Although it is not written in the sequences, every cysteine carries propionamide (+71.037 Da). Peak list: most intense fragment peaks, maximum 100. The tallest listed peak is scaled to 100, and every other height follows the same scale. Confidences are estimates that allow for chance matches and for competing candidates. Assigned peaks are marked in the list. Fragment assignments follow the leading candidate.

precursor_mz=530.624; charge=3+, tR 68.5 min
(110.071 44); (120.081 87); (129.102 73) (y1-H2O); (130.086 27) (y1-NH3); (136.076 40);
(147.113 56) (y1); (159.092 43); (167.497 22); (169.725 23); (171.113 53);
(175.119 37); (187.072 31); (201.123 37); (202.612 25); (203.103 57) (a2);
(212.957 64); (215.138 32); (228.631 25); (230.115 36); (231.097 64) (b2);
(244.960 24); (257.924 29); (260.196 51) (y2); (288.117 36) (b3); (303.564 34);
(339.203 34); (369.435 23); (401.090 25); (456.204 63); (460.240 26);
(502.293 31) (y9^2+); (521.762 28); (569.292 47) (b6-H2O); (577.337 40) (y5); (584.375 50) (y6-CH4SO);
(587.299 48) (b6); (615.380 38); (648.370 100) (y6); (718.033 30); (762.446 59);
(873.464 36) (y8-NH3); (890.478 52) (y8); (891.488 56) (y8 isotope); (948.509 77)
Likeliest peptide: TEGLSVLNQAM[Oxidation]AVIK, firm, 99%
Modified residues: oxidation on M11
Formula: C68H120N18O23S
Calculated monoisotopic mass: 1588.8494 Da
Intensity explained: 43%
Cleavages seen: 8 of 14
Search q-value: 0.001
Protein match: Eukaryotic translation initiation factor 2 subunit 1 (EIF2S1, P68102)
Location: 245-259
Taxon: Bos taurus
Order not shown by the fragments: T1-E2, L4-V6, N8-Q9, M11-V13

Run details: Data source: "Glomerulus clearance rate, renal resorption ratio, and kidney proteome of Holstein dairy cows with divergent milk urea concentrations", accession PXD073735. Sample organism: Bos taurus. Sample details: strain: German Holstein; material: kidney cortex and medulla; medium: total mixed ration, 15% crude protein. Enzyme: trypsin. Instrument for these spectra: Q Exactive HF.